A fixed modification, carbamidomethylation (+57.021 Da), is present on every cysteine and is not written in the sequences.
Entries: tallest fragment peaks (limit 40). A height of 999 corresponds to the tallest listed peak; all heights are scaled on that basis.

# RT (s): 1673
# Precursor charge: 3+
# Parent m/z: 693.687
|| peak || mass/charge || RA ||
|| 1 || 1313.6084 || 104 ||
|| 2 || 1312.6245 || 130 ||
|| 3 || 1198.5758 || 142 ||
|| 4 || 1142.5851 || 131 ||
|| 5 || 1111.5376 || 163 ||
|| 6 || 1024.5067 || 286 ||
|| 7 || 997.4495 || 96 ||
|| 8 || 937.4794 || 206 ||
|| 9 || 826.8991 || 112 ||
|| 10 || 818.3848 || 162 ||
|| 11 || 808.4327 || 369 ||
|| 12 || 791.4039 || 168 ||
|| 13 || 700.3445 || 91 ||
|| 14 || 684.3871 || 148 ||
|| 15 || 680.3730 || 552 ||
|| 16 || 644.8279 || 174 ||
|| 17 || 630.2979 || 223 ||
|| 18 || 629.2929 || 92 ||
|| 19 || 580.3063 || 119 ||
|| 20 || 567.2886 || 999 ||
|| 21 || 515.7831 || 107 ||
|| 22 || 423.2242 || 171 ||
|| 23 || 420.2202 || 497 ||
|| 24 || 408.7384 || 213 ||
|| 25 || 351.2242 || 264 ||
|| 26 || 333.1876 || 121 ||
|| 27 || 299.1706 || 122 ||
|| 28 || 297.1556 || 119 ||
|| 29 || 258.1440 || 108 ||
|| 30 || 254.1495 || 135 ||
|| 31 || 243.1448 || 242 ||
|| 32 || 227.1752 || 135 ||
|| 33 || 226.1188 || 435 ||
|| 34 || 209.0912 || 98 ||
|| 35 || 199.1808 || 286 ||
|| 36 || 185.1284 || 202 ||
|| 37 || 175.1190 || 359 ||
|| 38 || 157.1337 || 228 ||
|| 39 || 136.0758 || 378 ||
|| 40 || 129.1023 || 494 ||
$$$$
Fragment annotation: 175.1190 -> y1 +R, 333.1876 -> y3 +SA, 420.2202 -> y4 +S, 567.2886 -> y5 +F, 680.3730 -> y6 +L, 808.4327 -> y7 +Q, 937.4794 -> y8 +E, 1024.5067 -> y9 +S, 1111.5376 -> y10 +S, 1198.5758 -> y11 +S, 1312.6245 -> y12 +N, 826.8991 -> y15++ +PDK, 185.1284 -> b2 +LA, 299.1706 -> b3 +N, 1142.5851 -> b11, 700.3445 -> b13++ +EQ, 791.4039 -> y7-NH3, 818.3848 -> y15-NH3++, 254.1495 -> b5-NH3++, 157.1337 -> a2, 243.1448 -> internal-NK, 629.2929 -> internal-PDKNSS
Call: LANKPDKNSSSEQLFSSAR
Estimated confidence: firm
Molecular formula: C87H143N27O32 | Cleavages seen: 14 of 18 | Source protein: Cell division cycle-associated 7-like protein (CDCA7L, Q96GN5) | Residues: 153-171 | Measured neutral mass: 2078.039 Da | Stretches of unproven order: L1-A2, P5-K7, S17-A18

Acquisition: The biological material was derived from Homo sapiens. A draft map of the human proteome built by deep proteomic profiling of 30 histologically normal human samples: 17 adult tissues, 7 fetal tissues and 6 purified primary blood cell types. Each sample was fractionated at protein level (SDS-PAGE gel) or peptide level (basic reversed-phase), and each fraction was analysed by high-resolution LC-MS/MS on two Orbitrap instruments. Recorded for this sample: clinical group: histologically normal; time: fetal; material: ovary; extract: basic reversed-phase peptide fractionation; method: basic reversed-phase fractionation, LTQ Orbitrap Elite; fraction: 03. The digestion used trypsin. Fragment ions were generated by HCD.